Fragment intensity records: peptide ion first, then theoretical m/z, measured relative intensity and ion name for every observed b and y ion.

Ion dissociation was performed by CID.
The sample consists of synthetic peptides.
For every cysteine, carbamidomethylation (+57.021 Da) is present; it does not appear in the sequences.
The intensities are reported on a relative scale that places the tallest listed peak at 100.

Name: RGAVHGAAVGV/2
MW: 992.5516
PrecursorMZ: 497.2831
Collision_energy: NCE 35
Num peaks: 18
175.11 2 y2
274.18 4 y3
289.66 3 b6++
325.18 16 b7++
345.21 2 y4
360.70 100 b8++
384.24 4 b4
410.23 71 b9++
416.25 2 y5
419.23 2 y10++
438.74 38 b10++
473.27 4 y6
521.29 11 b5
578.32 1 b6
610.33 4 y7
649.35 5 b7
720.39 14 b8
819.46 3 b9

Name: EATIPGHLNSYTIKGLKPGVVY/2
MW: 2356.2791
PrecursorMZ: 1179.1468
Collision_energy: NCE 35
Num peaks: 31
534.29 14 y5
662.39 6 y6
706.35 1 b7
769.93 2 y14++
775.47 1 y7
819.44 2 b8
832.49 20 y8
895.00 3 y16++
912.50 3 b17++
933.48 2 b9
960.59 8 y9
972.04 100 y18++
989.54 1 b19++
1020.51 2 b10
1028.58 6 y19++
1039.08 3 b20++
1073.67 2 y10
1079.11 9 y20++
1088.61 18 b21++
1114.63 5 y21++
1337.78 3 y12
1397.71 4 b13
1424.81 3 y13
1525.80 4 b14
1538.86 8 y14
1651.94 5 y15
1695.91 4 b16
1789.00 1 y16
1824.00 12 b17
1846.02 1 y17
1943.07 10 y18

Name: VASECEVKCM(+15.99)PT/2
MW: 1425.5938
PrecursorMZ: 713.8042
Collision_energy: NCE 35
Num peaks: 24
217.12 16 y2
258.14 1 b3
364.15 3 y3
387.19 3 b4
520.71 4 y8++
524.18 9 y4
532.23 5 b9++
547.22 4 b5
585.24 5 y9++
605.75 28 b10++
628.75 21 y10++
652.28 52 y5
654.28 18 b11++
664.27 9 y11++
676.26 10 b6
751.35 11 y6
775.33 37 b7
880.39 8 y7
903.42 9 b8
1040.42 17 y8
1063.45 7 b9
1169.46 2 y9
1210.49 100 b10
1256.50 2 y10

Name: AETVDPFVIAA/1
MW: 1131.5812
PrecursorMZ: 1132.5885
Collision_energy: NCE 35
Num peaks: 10
516.23 3 b5
613.28 1 b6
617.37 20 y6
732.39 6 y7
760.35 10 b7
831.46 3 y8
859.42 82 b8
932.51 2 y9
972.50 100 b9
1043.54 52 b10

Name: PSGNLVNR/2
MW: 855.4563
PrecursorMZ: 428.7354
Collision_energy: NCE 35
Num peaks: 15
175.12 8 y1
185.09 25 b2
242.11 4 b3
289.16 28 y2
336.69 2 y6++
356.16 14 b4
380.21 2 y7++
388.23 70 y3
469.24 13 b5
501.31 30 y4
568.31 7 b6
615.36 14 y5
672.38 100 y6
682.35 3 b7
759.41 87 y7

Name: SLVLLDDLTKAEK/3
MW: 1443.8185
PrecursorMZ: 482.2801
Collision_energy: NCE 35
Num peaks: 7
201.12 10 b2
300.19 6 b3
413.28 2 b4
460.24 4 y8++
516.78 13 y9++
573.32 37 y10++
622.86 100 y11++

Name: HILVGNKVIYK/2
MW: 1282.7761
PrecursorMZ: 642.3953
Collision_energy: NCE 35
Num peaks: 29
251.15 27 b2
260.67 1 b5++
310.18 10 y2
317.69 1 b6++
325.72 1 y5++
364.23 8 b3
381.73 4 b7++
382.74 2 y6++
423.26 7 y3
431.27 2 b8++
460.78 2 y8++
463.30 14 b4
487.81 5 b9++
517.32 3 y9++
520.32 5 b5
522.33 4 y4
569.34 13 b10++
573.87 23 y10++
634.37 60 b6
650.42 1 y5
762.46 4 b7
764.47 3 y6
821.49 27 y7
861.53 6 b8
920.56 28 y8
974.61 19 b9
1033.64 100 y9
1137.68 12 b10
1146.72 6 y10

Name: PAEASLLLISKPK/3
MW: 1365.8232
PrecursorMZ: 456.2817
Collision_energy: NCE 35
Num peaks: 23
147.11 2 y1
169.10 5 b2
244.17 30 y2
286.69 30 y5++
298.14 6 b3
343.23 48 y6++
369.18 10 b4
372.26 11 y3
399.78 11 y7++
459.29 5 y4
499.83 2 y9++
535.35 6 y10++
562.34 1 b11++
569.29 45 b6
572.38 100 y5
599.87 50 y11++
610.87 3 b12++
635.39 16 y12++
682.38 79 b7
685.46 52 y6
795.46 26 b8
798.54 3 y7
908.55 2 b9

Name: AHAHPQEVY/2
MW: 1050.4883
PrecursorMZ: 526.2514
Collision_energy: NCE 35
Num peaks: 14
182.08 5 y1
209.10 3 b2
280.14 1 b3
281.15 5 y2
321.66 2 b6++
386.68 22 y6++
417.20 13 b4
422.20 23 y7++
435.71 100 b8++
635.30 11 y5
642.31 4 b6
771.35 14 b7
843.40 4 y7
870.42 16 b8

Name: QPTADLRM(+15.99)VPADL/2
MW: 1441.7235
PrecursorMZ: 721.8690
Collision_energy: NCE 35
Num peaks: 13
247.13 4 y2
415.22 100 y4
513.23 2 b5
514.29 4 y5
598.81 4 b11++
609.31 6 y11++
656.32 16 b12++
657.84 6 y12++
817.42 10 y7
930.51 12 y8
1028.52 20 b9
1045.53 4 y9
1217.62 2 y11

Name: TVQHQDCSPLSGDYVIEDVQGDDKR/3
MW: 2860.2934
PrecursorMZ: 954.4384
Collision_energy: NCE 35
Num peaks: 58
303.21 66 y2
329.18 3 b3
359.68 6 y6++
409.21 18 y7++
418.24 21 y3
435.18 1 b7++
466.24 21 b4
478.70 3 b8++
527.22 4 b9++
531.25 10 y9++
533.27 3 y4
587.79 24 y10++
590.29 65 y5
594.30 25 b5
627.28 4 b11++
637.32 18 y11++
709.33 44 b6
713.31 29 b13++
718.35 72 y6
776.37 9 y13++
794.84 18 b14++
804.88 7 y14++
817.42 81 y7
844.37 47 b15++
848.39 29 y15++
869.36 25 b7
900.91 29 b16++
904.94 18 y16++
932.44 85 y8
965.44 10 b17++
996.98 12 y18++
1022.95 28 b18++
1053.44 4 b9
1061.49 96 y9
1072.48 15 b19++
1076.99 56 y19++
1134.51 85 y20++
1136.51 15 b20++
1165.02 1 b21++
1166.53 40 b10
1174.57 100 y10
1198.54 44 y21++
1222.54 9 b22++
1253.56 16 b11
1267.07 50 y22++
1273.64 32 y11
1280.05 50 b23++
1310.58 12 b12
1331.10 6 y23++
1344.10 4 b24++
1425.61 26 b13
1436.70 12 y12
1588.67 12 b14
1608.75 4 y14
1687.74 22 b15
1695.78 6 y15
1800.82 9 b16
1929.86 6 b17

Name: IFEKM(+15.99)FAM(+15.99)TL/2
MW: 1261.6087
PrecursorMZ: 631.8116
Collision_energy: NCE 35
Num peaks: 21
233.15 12 y2
261.16 6 b2
380.18 7 y3
390.20 3 b3
437.21 3 y7++
442.22 1 b7++
451.22 6 y4
501.74 18 y8++
515.74 12 b8++
518.30 8 b4
566.26 100 b9++
575.27 17 y9++
598.29 3 y5
665.33 3 b5
745.33 3 y6
812.40 8 b6
873.42 8 y7
883.44 14 b7
1002.46 15 y8
1030.47 19 b8
1131.52 4 b9

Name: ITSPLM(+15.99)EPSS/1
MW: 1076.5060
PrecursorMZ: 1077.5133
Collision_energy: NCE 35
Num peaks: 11
419.18 1 y4
512.31 1 b5
566.21 8 y5
659.34 8 b6
679.30 3 y6
776.35 100 y7
788.39 64 b7
863.38 53 y8
885.44 10 b8
964.43 3 y9
972.47 38 b9

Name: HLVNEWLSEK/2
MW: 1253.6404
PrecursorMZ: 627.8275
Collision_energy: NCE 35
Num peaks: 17
251.15 35 b2
276.16 2 y2
350.22 5 b3
363.19 11 y3
390.20 1 b6++
464.26 2 b4
476.27 5 y4
593.30 10 b5
662.35 11 y5
779.38 7 b6
791.39 5 y6
892.47 12 b7
905.44 29 y7
979.50 4 b8
1004.50 100 y8
1108.54 6 b9
1117.59 25 y9